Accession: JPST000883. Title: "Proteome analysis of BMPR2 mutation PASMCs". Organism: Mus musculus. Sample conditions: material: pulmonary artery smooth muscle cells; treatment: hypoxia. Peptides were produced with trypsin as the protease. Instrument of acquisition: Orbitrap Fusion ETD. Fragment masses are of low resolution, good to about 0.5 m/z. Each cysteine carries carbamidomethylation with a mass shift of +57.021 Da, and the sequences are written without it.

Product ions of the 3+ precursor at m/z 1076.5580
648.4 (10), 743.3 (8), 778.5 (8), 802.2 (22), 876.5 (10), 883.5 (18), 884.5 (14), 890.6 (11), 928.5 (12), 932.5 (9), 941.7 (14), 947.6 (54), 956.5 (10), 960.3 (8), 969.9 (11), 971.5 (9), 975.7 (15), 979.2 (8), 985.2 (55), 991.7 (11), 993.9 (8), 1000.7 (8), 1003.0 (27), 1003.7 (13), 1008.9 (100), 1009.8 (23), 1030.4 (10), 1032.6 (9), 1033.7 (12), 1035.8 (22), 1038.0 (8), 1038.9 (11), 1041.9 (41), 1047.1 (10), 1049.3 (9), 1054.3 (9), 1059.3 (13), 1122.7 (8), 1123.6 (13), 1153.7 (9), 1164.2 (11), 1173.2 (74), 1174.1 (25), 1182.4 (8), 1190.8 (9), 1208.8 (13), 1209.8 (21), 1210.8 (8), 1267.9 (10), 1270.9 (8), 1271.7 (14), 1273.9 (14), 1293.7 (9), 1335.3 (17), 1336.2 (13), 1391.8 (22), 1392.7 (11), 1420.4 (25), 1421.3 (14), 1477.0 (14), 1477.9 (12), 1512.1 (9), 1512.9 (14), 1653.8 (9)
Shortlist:
- TPSNLSGEGKGPGHSPVPSQTTEVPVGALGIAVS: 90%
Modified residues: none
Mass error: +1.6 ppm
Explained intensity: 46%
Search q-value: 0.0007
Assignments:
648.4 10 ?
743.3 8 ?
778.5 8 ?
802.2 22 b17++
876.5 10 ?
883.5 18 y10
884.5 14 ?
890.6 11 ?
928.5 12 ?
932.5 9 ?
941.7 14 ?
947.6 54 b30+++
956.5 10 ?
960.3 8 ?
969.9 11 ?
971.5 9 b10
975.7 15 ?
979.2 8 ?
985.2 55 b31+++
991.7 11 ?
993.9 8 ?
1000.7 8 ?
1003.0 27 ?
1003.7 13 ?
1008.9 100 b21++ or b32+++
1009.8 23 ?
1030.4 10 ?
1032.6 9 ?
1033.7 12 ?
1035.8 22 ?
1038.0 8 ?
1038.9 11 ?
1041.9 41 b33+++
1047.1 10 ?
1049.3 9 ?
1054.3 9 ?
1059.3 13 b22++
1122.7 8 ?
1123.6 13 b23++
1153.7 9 ?
1164.2 11 ?
1173.2 74 b24++
1174.1 25 ?
1182.4 8 b13
1190.8 9 ?
1208.8 13 ?
1209.8 21 ?
1210.8 8 ?
1267.9 10 ?
1270.9 8 ?
1271.7 14 ?
1273.9 14 ?
1293.7 9 ?
1335.3 17 b28++
1336.2 13 ?
1391.8 22 b29++
1392.7 11 ?
1420.4 25 b30++
1421.3 14 ?
1477.0 14 b31++
1477.9 12 ?
1512.1 9 ?
1512.9 14 ?
1653.8 9 ?